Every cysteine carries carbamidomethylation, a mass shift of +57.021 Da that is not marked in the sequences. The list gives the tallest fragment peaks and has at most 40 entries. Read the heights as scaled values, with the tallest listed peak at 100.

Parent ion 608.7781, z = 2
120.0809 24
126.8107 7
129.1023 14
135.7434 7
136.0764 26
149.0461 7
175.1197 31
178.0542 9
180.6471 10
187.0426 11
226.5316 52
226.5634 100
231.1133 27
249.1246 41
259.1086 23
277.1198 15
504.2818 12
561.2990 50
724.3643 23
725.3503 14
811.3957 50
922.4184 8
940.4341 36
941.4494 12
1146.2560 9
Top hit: EFESYGSIER
Conf.: 99%
Calculated mass: 1215.5408 Da
Share of listed intensity explained: 55%
Bonds covered: 6 of 9
Source protein: RRM domain-containing protein (FOMPIDRAFT_1135839, S8F3U4)
Protein positions: 137-146
Residues the ladder does not order: E1-F2, S7-E9
Annotation:
120.0809 24 immonium F
126.8107 7 unknown
129.1023 14 unknown
135.7434 7 unknown
136.0764 26 immonium Y
149.0461 7 unknown
175.1197 31 y1
178.0542 9 unknown
180.6471 10 unknown
187.0426 11 unknown
226.5316 52 unknown
226.5634 100 unknown
231.1133 27 unknown
249.1246 41 a2
259.1086 23 b2-H2O
277.1198 15 b2
504.2818 12 y4
561.2990 50 y5
724.3643 23 y6
725.3503 14 unknown
811.3957 50 y7
922.4184 8 y8-H2O
940.4341 36 y8
941.4494 12 unknown
1146.2560 9 unknown

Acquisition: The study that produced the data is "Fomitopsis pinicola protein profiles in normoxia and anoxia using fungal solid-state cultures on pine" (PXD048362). The sample derives from Fomitopsis pinicola. Protein digestion was performed with trypsin. What were the spectra measured on? Orbitrap Exploris 480.